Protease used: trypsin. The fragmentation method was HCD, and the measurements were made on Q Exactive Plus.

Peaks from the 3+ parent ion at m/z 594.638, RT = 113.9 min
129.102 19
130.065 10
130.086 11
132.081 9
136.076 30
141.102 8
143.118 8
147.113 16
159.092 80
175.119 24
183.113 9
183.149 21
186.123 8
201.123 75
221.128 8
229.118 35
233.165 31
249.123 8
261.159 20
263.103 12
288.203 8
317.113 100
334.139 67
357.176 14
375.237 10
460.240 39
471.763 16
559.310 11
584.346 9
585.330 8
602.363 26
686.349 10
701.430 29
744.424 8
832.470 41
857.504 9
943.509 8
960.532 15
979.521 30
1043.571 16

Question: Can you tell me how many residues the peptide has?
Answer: It has 15 residues.

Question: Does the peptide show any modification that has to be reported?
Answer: Yes. To report: carbamidomethylation on K10.

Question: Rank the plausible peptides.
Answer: VEFDTFGELK(+57.02)VPTDK (90%)

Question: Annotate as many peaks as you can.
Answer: [(129.102, "y1-H2O"), (130.086, "y1-NH3"), (147.113, "y1"), (201.123, "a2"), (229.118, "b2"), (334.139, "int. FGE"), (460.240, "y4"), (559.310, "y5"), (744.424, "y6"), (857.504, "y7"), (1043.571, "y9")]

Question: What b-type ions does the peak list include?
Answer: b2.

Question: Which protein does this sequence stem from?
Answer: Fumarate hydratase, mitochondrial (Fh, P97807), residues 49 to 63.